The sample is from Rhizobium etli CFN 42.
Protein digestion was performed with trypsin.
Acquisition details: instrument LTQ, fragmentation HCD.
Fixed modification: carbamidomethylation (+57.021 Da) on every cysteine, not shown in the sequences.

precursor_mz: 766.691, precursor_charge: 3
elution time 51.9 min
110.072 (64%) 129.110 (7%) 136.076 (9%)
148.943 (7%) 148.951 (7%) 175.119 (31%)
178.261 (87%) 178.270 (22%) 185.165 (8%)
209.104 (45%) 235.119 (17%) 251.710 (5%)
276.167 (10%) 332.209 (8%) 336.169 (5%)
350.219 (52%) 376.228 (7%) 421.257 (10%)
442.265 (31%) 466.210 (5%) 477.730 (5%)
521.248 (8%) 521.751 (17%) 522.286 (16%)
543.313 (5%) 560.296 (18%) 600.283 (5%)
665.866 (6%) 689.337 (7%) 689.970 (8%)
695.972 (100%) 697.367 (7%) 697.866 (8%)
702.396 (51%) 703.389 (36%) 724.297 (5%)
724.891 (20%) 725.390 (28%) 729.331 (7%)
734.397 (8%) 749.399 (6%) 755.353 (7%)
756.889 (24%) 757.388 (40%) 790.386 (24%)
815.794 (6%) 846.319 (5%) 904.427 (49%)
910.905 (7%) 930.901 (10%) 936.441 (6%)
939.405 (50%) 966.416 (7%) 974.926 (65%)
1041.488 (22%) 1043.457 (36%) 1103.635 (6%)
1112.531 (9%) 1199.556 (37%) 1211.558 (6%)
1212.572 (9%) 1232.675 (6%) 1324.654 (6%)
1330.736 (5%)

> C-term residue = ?
Residue: arginine (R).

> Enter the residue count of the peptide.
The peptide has 20 residues.

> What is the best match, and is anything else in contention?
- LVHAGAEEEYSAHNTEFHTR (confidence 99%)

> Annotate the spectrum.
mz,ion
175.119,y1
276.167,y2
560.296,y4
689.337,y5
790.386,y6
904.427,y7
1041.488,y8
521.248,y8^2
1112.531,y9
1199.556,y10
600.283,y10^2
910.905,y15^2
939.405,y16^2
974.926,y17^2
1043.457,y18^2
695.972,y18^3
350.219,b3
421.257,b4
936.441,b9
336.169,y5-H2O^2
930.901,y16-NH3^2
966.416,y17-NH3^2
332.209,b3-H2O
185.165,a2
209.104,internal HA
110.072,immonium H
136.076,immonium Y